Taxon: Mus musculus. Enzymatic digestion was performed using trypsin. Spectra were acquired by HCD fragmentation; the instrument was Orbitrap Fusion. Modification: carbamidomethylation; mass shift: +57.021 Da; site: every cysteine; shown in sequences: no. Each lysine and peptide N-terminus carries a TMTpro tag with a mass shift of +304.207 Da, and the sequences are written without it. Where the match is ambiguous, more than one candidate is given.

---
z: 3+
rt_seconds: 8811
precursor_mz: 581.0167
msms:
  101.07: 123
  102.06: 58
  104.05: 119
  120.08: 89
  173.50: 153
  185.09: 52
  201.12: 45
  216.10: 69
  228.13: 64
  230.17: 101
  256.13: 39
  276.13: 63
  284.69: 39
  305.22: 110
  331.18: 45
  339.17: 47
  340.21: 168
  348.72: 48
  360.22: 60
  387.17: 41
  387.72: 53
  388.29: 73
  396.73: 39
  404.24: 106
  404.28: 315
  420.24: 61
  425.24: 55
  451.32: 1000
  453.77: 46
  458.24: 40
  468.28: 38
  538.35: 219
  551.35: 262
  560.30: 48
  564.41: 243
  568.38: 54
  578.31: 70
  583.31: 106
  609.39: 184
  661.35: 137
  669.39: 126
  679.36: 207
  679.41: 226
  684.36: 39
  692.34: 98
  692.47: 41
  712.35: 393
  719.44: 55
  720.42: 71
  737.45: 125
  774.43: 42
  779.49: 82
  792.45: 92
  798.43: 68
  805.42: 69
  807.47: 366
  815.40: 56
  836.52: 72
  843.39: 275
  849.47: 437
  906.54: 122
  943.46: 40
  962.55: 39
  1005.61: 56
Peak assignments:
- y1, 451.32
- b6, 849.47
- y2, 564.41
- b4, 679.36
- b4-18, 661.35
- immonium Q, 101.07
- tag ion, 305.22
- b5, 792.45
- b3, 578.31
- b1, 420.24
- b3-18, 560.30
- b5-18, 774.43
- y3, 692.47
- b7, 962.55
Ranking:
#1 DASTLGLSQIK, probability 0.99
Chemical formula: C64[13C]14H135N15[15N]4O24
Matched intensity: 34%
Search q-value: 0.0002
Observed mass: 1740.028 Da
Stretches of unproven order: A2-S3
Probably co-isolated: VFQQVVQASK, 3+, precursor 581.35. Ions: y2 538.35, b2 551.35, y3 609.39, b3 679.41, y4 737.45, b4 807.47, y5 836.52, b5 906.54, b6 1005.61